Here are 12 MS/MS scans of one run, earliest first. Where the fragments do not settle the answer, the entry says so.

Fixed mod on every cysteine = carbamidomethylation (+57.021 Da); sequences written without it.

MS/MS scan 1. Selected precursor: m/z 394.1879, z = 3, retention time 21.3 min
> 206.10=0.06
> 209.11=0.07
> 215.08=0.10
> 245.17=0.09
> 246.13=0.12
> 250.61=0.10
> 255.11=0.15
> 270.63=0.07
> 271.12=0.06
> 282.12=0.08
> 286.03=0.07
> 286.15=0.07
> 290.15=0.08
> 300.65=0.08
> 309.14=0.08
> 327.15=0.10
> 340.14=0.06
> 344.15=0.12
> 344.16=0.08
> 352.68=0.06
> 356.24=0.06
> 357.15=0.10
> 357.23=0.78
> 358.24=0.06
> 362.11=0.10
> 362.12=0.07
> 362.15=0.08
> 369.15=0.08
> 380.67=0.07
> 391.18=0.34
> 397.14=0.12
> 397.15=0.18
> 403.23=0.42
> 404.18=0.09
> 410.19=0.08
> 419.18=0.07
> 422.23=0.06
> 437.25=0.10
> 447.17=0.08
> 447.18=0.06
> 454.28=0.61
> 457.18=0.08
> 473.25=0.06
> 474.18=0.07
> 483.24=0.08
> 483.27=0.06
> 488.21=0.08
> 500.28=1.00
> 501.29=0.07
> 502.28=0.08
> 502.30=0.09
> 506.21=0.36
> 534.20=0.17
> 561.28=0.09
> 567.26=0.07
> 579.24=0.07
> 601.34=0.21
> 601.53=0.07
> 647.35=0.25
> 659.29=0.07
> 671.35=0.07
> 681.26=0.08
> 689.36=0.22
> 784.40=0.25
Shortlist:
#1 DGSHHFPIS(+27.99)R [0.85]
#2 something unlisted [0.15]
Molecular formula: C51H73N17O16 | Neutral mass: 1179.542 Da | Order taken from the database: D1-H4, I8-R10
Fragment assignments: 362.15 (internal-SHH); 369.15 (a4); 397.14 (b4); 403.23 (y3); 483.24 (y4-NH3); 500.28 (y4); 534.20 (b5); 647.35 (y5); 681.26 (b6); 784.40 (y6)

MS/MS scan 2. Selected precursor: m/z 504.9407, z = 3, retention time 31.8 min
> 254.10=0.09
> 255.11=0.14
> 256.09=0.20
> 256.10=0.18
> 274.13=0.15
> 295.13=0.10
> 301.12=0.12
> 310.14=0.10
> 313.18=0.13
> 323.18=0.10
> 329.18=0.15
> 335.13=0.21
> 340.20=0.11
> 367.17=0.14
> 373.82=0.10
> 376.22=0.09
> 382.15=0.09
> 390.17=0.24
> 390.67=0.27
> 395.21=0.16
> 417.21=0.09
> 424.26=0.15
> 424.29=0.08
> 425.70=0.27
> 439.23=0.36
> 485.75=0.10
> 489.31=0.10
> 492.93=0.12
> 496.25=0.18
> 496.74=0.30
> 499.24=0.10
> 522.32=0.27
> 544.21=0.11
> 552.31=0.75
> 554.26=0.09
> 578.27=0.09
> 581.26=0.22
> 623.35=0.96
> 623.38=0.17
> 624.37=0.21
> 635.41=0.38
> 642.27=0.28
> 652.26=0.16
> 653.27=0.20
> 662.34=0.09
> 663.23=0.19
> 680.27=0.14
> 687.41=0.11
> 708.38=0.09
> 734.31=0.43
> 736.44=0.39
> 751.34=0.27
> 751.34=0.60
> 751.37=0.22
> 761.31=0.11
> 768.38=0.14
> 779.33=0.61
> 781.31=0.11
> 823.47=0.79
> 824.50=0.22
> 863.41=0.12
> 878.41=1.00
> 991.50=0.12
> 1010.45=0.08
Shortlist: no confident match
Neutral mass: 1511.800 Da

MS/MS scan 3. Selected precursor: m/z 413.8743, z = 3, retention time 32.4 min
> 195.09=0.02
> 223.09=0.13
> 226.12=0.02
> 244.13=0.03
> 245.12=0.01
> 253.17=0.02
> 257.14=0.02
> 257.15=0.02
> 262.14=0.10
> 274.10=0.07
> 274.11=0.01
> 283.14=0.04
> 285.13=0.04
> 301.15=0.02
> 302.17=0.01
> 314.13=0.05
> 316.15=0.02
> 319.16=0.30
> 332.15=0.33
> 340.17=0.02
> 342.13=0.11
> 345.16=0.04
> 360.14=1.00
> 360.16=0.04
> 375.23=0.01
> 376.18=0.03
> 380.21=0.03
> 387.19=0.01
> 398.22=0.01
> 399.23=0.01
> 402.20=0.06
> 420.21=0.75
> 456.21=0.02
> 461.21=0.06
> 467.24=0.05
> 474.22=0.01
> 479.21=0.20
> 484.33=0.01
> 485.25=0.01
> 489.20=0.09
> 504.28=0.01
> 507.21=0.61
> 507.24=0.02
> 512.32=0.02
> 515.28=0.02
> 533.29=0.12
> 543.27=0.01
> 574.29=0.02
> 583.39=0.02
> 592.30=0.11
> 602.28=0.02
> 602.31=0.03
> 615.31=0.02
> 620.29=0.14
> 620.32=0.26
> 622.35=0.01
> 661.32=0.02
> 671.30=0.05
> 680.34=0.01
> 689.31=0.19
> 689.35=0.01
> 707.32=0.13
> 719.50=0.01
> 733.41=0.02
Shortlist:
#1 (+27.99)-GHHFLSITGDK [0.90]
Molecular formula: C55H82N16O17 | Neutral mass: 1238.601 Da | Order taken from the database: G1-H2, D10-K11
Fragment assignments: 223.09 (b2); 244.13 (y2-H2O); 245.12 (y2-NH3); 257.14 (internal-HF-CO); 262.14 (y2); 274.10 (internal-TGD); 285.13 (internal-HF); 301.15 (y3-H2O); 302.17 (internal-SIT); 319.16 (y3); 332.15 (a3); 342.13 (b3-H2O); 345.16 (b6-H2O 2+); 360.14 (b3); 387.19 (internal-ITGD); 398.22 (internal-HFL); 402.20 (y4-H2O); 420.21 (y4); 479.21 (a4); 485.25 (internal-HFLS); 489.20 (b4-H2O); 507.21 (b4); 515.28 (y5-H2O); 533.29 (y5); 592.30 (a5); 602.28 (b5-H2O); 602.31 (y6-H2O); 620.29 (b5); 620.32 (y6); 689.31 (b6-H2O); 707.32 (b6); 733.41 (y7)

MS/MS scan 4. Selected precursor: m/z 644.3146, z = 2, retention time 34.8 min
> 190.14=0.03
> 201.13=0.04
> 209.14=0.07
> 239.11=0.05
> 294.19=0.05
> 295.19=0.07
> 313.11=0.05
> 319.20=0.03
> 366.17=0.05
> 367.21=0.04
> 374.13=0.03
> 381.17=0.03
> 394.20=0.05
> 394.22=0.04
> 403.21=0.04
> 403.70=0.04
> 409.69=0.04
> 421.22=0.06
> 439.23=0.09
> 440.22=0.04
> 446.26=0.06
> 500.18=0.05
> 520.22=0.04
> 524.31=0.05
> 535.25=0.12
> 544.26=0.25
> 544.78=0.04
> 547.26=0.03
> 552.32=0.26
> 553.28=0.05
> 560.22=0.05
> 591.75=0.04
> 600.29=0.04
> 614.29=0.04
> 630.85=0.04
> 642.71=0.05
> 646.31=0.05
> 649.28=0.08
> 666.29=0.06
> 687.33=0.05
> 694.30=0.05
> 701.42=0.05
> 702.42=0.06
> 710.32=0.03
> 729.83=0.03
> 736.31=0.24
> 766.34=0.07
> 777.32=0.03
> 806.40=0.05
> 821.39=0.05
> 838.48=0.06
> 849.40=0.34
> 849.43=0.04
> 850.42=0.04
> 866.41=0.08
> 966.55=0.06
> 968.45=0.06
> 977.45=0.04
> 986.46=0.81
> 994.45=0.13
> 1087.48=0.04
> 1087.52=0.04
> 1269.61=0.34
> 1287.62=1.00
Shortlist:
#1 SLTHLDD(-18.01)TEFK [0.30]
#2 SLTHLD(-18.01)DTEFK [0.30]
#3 SLTHLDDT(-18.01)EFK [0.20]
#4 SLTHLDDTE(-18.01)FK [0.10]
The site of the modification is ambiguous.
Neutral mass: 1286.615 Da
Fragment assignments (best match): 294.19 (y2); 421.22 (b4-H2O); 439.23 (b4); 535.25 (y9-H2O 2+); 544.26 (y9 2+); 552.32 (b5); 736.31 (y6); 849.40 (y7); 968.45 (y8-H2O); 986.46 (y8); 994.45 (b9); 1087.52 (y9); 1287.62 (parent)

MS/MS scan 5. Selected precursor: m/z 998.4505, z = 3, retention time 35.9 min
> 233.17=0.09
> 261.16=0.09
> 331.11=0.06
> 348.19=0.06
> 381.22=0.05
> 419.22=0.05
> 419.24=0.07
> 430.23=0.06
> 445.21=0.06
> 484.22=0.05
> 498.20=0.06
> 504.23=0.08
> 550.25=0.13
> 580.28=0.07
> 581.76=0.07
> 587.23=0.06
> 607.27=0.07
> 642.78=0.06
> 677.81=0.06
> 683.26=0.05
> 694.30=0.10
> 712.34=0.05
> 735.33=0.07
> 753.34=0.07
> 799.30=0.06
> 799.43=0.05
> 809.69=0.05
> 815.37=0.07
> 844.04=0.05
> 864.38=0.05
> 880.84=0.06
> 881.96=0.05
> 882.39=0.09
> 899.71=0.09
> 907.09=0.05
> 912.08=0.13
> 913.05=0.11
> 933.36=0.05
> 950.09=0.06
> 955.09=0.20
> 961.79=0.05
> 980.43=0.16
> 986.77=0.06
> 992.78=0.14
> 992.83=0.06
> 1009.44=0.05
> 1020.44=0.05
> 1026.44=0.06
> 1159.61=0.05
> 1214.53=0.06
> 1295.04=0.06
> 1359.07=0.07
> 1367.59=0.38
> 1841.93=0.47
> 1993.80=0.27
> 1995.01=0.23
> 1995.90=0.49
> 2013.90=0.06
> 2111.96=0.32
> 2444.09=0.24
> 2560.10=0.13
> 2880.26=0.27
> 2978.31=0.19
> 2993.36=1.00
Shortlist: no reliable match
Neutral mass: 2992.330 Da

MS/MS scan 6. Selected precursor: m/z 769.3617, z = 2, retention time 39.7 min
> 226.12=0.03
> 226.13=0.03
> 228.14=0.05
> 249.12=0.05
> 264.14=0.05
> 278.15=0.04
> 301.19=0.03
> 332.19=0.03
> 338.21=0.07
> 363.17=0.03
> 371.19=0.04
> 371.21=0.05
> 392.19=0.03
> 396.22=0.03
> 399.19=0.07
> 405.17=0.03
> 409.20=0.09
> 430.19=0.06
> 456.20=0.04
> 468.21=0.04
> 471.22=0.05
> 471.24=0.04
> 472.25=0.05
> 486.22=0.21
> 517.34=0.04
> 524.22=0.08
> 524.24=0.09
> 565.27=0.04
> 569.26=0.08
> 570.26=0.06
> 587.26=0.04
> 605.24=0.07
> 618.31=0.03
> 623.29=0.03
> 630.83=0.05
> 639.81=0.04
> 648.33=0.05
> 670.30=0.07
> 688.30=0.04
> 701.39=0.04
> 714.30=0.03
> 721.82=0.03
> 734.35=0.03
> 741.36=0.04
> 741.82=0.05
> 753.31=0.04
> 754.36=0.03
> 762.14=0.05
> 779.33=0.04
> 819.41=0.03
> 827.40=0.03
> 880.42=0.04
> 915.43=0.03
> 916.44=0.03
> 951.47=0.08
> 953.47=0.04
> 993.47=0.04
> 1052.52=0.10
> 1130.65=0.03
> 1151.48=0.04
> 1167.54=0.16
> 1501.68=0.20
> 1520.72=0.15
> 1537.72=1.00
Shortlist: unidentified
Neutral mass: 1536.709 Da

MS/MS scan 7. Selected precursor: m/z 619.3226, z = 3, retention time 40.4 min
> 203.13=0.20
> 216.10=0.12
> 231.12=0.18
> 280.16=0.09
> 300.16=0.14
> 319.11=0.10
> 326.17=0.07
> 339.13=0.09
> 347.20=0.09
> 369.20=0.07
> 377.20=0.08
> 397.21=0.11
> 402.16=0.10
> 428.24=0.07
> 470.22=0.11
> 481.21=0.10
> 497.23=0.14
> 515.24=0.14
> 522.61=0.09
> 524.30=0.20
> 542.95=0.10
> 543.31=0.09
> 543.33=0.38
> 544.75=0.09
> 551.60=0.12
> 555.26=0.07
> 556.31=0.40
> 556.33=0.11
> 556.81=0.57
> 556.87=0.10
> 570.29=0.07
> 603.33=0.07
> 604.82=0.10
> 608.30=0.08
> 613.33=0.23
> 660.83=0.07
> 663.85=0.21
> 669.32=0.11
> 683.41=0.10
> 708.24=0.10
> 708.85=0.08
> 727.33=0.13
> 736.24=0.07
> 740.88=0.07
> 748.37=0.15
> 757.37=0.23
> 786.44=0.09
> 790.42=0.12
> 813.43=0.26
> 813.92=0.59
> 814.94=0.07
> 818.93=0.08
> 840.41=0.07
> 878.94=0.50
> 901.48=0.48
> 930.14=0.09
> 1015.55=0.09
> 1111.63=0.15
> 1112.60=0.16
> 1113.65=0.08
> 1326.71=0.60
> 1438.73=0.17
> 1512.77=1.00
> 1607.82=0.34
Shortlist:
#1 VMLGETNPIDS(+27.99)KPGTIR [0.90]
Molecular formula: C79H134N22O27S | Neutral mass: 1854.946 Da | Order taken from the database: G4-E5, P8-I9, S11-K12, P13-R17
Fragment assignments: 203.13 (a2); 216.10 (internal-TN); 231.12 (b2); 326.17 (internal-PID); 402.16 (internal-GETN); 543.33 (y5); 556.31 (y10 2+); 604.82 (y11-NH3 2+); 613.33 (y11 2+); 663.85 (y12 2+); 727.33 (b7-H2O); 748.37 (y14-NH3 2+); 786.44 (y7); 813.43 (y15 2+); 878.94 (y16 2+); 901.48 (y8); 1111.63 (y10); 1326.71 (y12); 1438.73 (y13-NH3); 1512.77 (y14); 1607.82 (y15-H2O)

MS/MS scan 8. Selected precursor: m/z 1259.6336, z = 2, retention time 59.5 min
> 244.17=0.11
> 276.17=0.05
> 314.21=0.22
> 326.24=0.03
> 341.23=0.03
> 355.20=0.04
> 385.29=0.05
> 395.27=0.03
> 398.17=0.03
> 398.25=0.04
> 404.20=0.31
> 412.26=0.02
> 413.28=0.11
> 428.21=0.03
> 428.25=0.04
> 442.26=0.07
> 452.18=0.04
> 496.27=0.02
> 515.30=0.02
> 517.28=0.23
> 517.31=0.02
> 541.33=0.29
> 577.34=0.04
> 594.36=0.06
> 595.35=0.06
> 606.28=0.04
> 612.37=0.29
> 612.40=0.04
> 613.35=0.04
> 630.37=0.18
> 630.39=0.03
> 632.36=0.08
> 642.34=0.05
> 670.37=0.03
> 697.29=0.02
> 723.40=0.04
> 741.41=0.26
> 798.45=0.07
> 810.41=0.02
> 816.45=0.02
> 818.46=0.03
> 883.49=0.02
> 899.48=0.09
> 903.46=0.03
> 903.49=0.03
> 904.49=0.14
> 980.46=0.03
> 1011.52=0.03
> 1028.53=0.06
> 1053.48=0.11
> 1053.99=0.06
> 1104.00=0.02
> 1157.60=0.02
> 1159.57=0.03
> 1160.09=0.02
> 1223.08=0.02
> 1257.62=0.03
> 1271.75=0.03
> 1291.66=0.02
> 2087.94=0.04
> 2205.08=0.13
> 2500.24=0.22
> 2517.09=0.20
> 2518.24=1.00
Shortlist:
#1 SLLVQAEGTEKTE(+14.02)TNSWLLCPK [0.60]
#2 SLLVQAEGTEK(+14.02)TETNSWLLCPK [0.20]
#3 SLLVQAEGTE(+14.02)KTETNSWLLCPK [0.05]
The site of the modification is ambiguous.
Neutral mass: 2517.253 Da
Fragment assignments (best match): 244.17 (y2); 314.21 (b3); 326.24 (internal-LLV); 395.27 (b4-H2O); 404.20 (y3); 412.26 (internal-LVQA); 413.28 (b4); 517.28 (y4); 541.33 (b5); 594.36 (b6-H2O); 595.35 (b6-NH3); 612.37 (b6); 630.37 (y5); 723.40 (b7-H2O); 741.41 (b7); 810.41 (y13 2+); 816.45 (y6); 899.48 (b9); 980.46 (y17-H2O 2+); 1028.53 (b10); 1159.57 (y20 2+); 2205.08 (y19)

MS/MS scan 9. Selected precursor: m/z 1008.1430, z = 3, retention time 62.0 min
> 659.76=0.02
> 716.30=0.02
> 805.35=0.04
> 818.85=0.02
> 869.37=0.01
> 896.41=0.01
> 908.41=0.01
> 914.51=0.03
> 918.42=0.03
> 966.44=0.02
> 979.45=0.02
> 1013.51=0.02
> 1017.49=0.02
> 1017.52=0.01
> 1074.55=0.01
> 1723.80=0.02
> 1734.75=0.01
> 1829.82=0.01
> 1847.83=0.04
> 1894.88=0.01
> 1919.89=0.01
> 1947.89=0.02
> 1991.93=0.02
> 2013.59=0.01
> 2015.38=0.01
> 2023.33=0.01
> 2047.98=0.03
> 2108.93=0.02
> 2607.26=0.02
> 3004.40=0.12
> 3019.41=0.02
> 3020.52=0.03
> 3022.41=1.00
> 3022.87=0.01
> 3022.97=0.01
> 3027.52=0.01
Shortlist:
#1 (+27.99)-HNHGFMWNEHLGFVLTCPSNLGTGLR [0.30]
#2 something unlisted [0.70]
Neutral mass: 3021.407 Da
Fragment assignments: 659.76 (b10 2+); 716.30 (b11 2+); 914.51 (y9); 966.44 (b16-NH3 2+); 1074.55 (y10); 1734.75 (b14); 1829.82 (b15-H2O); 1847.83 (b15); 2108.93 (b17); 3022.41 (parent)

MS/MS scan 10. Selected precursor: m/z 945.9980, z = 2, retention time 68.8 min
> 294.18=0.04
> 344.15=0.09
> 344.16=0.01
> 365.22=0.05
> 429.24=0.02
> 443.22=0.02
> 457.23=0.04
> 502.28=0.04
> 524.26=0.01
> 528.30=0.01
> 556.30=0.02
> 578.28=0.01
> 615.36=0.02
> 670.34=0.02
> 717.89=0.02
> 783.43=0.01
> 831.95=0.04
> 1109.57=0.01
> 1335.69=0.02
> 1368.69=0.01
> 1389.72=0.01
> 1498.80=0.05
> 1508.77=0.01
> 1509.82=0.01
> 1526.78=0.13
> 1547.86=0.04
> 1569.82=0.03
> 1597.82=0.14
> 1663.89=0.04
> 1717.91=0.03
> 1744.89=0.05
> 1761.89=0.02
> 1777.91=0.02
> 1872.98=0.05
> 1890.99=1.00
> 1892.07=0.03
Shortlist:
#1 IDDLVGGLAALSELHAFK, carrying a sodium ion in place of a proton (+21.982 Da) at an undetermined site [0.90]
Neutral mass: 1889.981 Da
Fragment assignments: 294.18 (y2); 344.15 (b3); 365.22 (y3); 429.24 (a4); 457.23 (b4); 502.28 (y4); 528.30 (a5); 556.30 (b5); 615.36 (y5); 670.34 (b7); 717.89 (y14 2+); 783.43 (b8); 831.95 (y16 2+); 1335.69 (y13); 1389.72 (b14); 1498.80 (a15); 1508.77 (b15-H2O); 1526.78 (b15); 1547.86 (y15); 1569.82 (a16); 1597.82 (b16); 1744.89 (b17); 1777.91 (y17); 1890.99 (parent)

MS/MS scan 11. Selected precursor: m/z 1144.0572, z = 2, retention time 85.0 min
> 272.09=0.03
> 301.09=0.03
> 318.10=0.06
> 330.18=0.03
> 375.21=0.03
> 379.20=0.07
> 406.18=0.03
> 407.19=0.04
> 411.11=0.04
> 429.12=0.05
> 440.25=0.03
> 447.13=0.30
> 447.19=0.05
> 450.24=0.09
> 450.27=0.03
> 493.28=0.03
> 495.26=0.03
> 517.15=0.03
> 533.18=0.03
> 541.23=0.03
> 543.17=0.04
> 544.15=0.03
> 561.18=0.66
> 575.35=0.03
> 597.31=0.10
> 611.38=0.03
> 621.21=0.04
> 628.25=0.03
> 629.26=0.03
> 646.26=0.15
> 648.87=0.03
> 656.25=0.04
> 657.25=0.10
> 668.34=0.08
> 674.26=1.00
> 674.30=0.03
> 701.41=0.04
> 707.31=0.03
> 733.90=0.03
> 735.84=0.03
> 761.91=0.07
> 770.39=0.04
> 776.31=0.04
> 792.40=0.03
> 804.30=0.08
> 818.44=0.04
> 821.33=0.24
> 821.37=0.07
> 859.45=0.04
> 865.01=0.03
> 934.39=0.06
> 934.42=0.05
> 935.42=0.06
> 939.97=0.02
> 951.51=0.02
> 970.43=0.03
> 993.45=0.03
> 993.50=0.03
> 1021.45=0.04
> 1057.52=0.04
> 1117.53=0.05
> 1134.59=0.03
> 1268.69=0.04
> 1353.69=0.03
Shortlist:
#1 SN(+0.98)DENIFLSPISISTAFAMTK [0.95]
Molecular formula: C101H159N23O35S | Neutral mass: 2286.100 Da | Order taken from the database: S1-D3, P10-T15, M19-K21
Fragment assignments: 318.10 (b3); 379.20 (y3); 407.19 (internal-STAF); 429.12 (b4-H2O); 447.13 (b4); 450.24 (y4); 543.17 (b5-H2O); 544.15 (b5-NH3); 561.18 (b5); 597.31 (y5); 656.25 (b6-H2O); 657.25 (b6-NH3); 668.34 (y6); 674.26 (b6); 733.90 (y14 2+); 804.30 (b7-NH3); 821.33 (b7); 934.42 (b8); 951.51 (y9-H2O); 993.45 (a9); 1021.45 (b9); 1353.69 (y13)

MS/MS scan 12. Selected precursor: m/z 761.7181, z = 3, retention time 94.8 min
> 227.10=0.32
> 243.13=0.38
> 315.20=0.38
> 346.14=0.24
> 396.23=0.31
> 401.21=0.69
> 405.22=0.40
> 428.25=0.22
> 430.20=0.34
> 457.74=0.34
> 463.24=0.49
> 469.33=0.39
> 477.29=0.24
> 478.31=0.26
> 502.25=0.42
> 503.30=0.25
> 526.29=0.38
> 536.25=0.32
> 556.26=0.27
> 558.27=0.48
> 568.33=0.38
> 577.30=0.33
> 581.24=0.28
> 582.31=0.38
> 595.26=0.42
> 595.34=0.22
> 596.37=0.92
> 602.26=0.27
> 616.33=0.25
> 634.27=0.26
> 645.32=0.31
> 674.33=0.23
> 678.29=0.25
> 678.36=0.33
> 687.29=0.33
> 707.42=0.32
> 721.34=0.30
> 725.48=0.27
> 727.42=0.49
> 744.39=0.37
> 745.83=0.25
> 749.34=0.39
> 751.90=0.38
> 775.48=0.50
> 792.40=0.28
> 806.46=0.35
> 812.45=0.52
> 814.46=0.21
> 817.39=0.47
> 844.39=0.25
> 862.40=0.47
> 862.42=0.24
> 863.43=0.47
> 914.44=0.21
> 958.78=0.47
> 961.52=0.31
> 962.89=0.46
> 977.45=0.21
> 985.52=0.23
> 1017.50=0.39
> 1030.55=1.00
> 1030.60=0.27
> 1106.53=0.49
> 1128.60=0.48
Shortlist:
#1 N(+0.98)GFMNLALPFFAFSEPIAAPK [0.60]
#2 NGFMN(+0.98)LALPFFAFSEPIAAPK [0.10]
#3 something unlisted [0.30]
The site of the modification is ambiguous.
Neutral mass: 2282.132 Da
Fragment assignments (best match): 315.20 (y3); 596.37 (y6); 678.29 (b6); 707.42 (y7-H2O); 812.45 (y8); 844.39 (b8-H2O); 862.42 (b8); 1030.55 (y10); 1106.53 (b10)

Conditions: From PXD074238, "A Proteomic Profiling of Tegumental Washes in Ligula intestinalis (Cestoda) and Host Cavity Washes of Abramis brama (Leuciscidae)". Sample details: extract: PBS wash with protease inhibitors. The proteins had been digested by trypsin. MS used: timsTOF Pro.